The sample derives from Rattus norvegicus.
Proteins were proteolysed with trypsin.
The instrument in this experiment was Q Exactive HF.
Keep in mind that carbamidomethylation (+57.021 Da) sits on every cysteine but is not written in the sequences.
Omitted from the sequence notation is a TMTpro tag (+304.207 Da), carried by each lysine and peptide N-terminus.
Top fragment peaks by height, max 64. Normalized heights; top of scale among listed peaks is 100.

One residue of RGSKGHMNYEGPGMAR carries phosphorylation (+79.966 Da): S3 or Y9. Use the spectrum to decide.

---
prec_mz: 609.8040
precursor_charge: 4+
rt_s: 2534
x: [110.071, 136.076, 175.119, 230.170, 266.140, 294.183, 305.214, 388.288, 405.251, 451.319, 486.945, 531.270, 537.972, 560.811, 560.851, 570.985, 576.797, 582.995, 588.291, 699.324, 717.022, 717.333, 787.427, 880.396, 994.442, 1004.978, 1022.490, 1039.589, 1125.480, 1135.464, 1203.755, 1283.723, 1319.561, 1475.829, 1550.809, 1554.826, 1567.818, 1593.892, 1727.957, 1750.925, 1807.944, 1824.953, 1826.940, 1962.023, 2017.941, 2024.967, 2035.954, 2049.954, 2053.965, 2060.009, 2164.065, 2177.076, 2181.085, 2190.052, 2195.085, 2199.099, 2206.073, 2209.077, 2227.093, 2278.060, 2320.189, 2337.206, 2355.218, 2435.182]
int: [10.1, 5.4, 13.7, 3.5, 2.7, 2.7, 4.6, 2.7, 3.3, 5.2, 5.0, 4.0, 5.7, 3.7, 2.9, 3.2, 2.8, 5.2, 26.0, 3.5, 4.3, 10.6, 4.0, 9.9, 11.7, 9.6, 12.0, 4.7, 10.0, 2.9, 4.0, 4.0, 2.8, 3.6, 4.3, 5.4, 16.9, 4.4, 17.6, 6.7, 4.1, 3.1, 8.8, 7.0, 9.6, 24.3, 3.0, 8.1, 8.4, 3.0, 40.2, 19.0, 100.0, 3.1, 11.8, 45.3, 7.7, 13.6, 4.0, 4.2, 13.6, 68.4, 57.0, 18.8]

The signal assigned to y(8) at 880.396, y(9) at 994.442 and y(10) at 1125.480 is compatible with S3 and not with Y9. The answer is S3, corresponding to RGS(+79.97)KGHMNYEGPGMAR.

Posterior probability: 0.99
Peak annotations:
y(1) 175.12
y(5) 531.27
y(5) 2+ 266.14
y(6) 588.29
y(7) 717.33
y(8) 880.40
y(9) 994.44
y(10) 1125.48
y(12) 1319.56
b(13) 2060.01
y(7)-H2O 699.32
b(3)-H3PO4 2+ 294.18
b(10)-H3PO4 1750.93
b(11)-H3PO4 1807.94
b(13)-H3PO4 1962.02
H immonium 110.07
Y immonium 136.08
intact tag 305.21